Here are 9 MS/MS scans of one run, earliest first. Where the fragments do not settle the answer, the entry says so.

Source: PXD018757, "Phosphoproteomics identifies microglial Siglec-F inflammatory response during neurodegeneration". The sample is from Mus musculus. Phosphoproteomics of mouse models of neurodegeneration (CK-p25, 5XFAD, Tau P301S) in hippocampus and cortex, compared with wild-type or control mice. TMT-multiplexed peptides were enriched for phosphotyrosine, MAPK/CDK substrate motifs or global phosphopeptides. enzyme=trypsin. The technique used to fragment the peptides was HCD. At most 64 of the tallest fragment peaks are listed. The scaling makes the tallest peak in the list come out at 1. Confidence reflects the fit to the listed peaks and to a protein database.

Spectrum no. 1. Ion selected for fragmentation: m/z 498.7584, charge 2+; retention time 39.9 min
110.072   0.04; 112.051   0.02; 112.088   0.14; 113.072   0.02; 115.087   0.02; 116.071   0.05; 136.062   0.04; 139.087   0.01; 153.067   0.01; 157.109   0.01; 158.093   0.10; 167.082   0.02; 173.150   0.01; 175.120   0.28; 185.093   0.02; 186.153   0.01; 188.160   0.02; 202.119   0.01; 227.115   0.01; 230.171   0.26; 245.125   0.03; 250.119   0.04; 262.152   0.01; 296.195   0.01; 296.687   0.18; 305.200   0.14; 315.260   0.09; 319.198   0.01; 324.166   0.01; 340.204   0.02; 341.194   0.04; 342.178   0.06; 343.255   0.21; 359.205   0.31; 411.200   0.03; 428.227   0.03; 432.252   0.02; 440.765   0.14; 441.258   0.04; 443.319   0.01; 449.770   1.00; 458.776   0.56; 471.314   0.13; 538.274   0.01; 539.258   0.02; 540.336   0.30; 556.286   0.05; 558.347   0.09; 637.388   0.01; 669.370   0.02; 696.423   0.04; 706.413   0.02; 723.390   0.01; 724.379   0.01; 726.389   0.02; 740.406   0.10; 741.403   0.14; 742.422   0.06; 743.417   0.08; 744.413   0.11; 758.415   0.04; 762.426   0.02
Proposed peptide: [+229.1629]-LGAS[+79.9663]PSR (80%)
Marked peaks: y(1) 175.120, y(2) 262.152, y(3) 359.205, b(1) 343.255, b(3) 471.314, y(1)-18 157.109, y(1)-17 158.093, y(2)-17 245.125, y(3)-18 341.194, y(3)-17 342.178, y(4)-98 428.227, y(6)-98 556.286, b(4)-98 540.336, b(5)-98 637.388, a(1) 315.260, a(3) 443.319, precursor-98^2 449.770, int. PS-18 167.082, int. PS 185.093, immonium R-17 112.088, cleaved tag 230.171

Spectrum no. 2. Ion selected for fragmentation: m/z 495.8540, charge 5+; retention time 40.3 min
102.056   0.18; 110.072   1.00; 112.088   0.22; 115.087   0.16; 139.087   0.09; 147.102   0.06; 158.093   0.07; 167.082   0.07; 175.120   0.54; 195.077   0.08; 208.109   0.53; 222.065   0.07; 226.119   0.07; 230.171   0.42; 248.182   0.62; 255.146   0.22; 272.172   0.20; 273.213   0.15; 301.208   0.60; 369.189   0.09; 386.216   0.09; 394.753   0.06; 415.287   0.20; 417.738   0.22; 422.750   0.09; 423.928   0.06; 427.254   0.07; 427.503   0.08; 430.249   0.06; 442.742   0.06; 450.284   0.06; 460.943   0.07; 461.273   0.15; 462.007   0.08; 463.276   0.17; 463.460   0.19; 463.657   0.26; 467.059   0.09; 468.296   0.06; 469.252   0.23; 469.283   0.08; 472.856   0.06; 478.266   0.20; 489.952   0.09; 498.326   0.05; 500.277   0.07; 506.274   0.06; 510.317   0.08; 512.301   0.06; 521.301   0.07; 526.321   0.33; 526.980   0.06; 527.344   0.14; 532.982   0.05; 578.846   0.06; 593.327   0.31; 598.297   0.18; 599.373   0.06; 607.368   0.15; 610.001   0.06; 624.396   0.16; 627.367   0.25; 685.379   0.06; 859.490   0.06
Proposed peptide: not identified

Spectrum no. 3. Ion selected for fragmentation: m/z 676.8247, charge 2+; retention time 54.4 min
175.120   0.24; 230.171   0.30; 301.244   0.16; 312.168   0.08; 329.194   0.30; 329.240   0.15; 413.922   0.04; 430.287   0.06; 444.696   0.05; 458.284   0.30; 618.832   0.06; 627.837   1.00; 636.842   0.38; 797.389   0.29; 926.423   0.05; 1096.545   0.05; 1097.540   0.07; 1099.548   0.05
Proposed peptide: [+229.1629]-VEPSSQS[+79.9663]PGR (45%) or [+229.1629]-VEPSS[+79.9663]QSPGR (10%) or [+229.1629]-VEPS[+79.9663]SQSPGR (10%)
Marked peaks under the best match: y(1) 175.120, y(3) 329.194, b(1) 329.240, b(2) 458.284, y(3)-17 312.168, y(8)-98 797.389, y(9)-98 926.423, a(1) 301.244, a(2) 430.287, precursor-98^2 627.837, cleaved tag 230.171

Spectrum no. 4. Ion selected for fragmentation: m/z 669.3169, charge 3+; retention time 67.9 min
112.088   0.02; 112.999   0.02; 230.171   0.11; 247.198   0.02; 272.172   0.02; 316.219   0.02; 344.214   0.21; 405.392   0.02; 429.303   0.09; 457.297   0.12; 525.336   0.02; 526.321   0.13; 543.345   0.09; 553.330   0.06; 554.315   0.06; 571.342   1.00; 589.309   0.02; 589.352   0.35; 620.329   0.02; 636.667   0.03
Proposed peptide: unidentified

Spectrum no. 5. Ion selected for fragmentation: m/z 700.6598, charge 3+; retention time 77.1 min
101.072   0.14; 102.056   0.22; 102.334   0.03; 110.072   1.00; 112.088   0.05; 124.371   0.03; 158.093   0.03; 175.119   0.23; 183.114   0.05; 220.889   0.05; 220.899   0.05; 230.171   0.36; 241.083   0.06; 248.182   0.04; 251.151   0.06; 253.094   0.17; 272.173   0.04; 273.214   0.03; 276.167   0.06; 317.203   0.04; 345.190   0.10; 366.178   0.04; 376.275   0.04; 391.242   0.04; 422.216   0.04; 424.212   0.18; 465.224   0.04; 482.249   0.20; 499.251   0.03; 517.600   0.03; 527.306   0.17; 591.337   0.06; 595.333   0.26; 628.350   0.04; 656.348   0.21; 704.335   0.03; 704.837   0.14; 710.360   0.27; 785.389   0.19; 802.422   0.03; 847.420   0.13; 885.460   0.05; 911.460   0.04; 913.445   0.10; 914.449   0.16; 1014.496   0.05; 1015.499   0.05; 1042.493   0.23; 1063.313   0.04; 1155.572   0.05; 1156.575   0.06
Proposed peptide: unidentified

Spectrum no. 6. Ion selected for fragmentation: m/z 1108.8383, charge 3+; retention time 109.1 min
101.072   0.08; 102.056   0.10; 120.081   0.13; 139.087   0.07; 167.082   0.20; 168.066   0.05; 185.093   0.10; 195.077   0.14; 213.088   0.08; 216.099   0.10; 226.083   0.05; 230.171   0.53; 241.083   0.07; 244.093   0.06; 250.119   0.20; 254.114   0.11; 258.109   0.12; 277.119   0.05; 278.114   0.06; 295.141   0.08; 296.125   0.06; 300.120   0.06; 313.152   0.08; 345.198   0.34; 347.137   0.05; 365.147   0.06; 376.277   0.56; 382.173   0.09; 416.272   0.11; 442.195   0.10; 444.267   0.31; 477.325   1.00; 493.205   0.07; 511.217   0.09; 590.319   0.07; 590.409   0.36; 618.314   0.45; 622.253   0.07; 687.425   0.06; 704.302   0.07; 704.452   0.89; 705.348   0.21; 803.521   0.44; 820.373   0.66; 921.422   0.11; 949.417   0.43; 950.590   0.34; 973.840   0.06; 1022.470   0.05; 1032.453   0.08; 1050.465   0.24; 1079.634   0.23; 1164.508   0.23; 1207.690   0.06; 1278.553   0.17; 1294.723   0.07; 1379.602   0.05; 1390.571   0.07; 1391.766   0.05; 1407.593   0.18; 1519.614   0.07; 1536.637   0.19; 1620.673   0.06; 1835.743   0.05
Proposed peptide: not identified

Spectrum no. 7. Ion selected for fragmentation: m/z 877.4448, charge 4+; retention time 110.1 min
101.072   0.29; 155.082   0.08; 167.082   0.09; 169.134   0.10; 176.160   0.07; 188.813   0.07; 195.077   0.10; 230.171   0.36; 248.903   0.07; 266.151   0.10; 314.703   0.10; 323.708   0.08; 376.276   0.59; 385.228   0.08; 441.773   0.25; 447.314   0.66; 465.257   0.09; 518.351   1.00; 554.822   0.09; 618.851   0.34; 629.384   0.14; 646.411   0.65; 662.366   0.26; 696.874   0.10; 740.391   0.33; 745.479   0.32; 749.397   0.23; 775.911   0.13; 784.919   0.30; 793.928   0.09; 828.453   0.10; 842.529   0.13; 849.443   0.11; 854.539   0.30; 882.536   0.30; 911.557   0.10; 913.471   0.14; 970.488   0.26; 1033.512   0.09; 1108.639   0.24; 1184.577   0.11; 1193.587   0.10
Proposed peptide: none found

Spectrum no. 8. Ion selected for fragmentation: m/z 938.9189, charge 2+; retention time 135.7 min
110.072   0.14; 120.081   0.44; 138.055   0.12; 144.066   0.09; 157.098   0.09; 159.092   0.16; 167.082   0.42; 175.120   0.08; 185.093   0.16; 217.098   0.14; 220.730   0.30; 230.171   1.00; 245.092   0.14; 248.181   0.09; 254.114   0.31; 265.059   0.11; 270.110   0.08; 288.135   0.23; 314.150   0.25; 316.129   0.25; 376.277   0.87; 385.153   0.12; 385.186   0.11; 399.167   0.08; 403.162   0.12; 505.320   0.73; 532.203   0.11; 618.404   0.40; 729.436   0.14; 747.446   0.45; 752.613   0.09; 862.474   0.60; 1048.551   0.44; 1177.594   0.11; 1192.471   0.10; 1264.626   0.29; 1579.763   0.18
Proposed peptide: [+42.0106]-MAGSVDC[+57.0215]LES[+79.9663]SLEK[+229.1629] (30%) or [+42.0106]-MAGSVDC[+57.0215]LESS[+79.9663]LEK[+229.1629] (10%)
Marked peaks under the best match: y(1) 376.277, y(2) 505.320, y(3) 618.404, b(2) 245.092, a(2) 217.098, int. C[+57.0215]LE-18 385.153, int. C[+57.0215]LE 403.162, cleaved tag 230.171

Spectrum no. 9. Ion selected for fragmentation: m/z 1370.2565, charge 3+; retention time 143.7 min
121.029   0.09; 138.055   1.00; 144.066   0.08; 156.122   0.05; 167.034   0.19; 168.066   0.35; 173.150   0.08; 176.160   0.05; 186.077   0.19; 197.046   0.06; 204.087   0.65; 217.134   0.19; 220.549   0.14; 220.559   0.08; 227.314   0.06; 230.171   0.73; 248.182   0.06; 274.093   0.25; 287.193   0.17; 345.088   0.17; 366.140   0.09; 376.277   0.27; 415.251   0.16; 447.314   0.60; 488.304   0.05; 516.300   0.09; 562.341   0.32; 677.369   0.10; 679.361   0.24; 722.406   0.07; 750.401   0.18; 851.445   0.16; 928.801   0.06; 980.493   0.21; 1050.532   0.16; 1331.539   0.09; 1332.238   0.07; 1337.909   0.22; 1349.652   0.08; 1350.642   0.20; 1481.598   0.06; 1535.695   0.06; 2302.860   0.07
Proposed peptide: no reliable match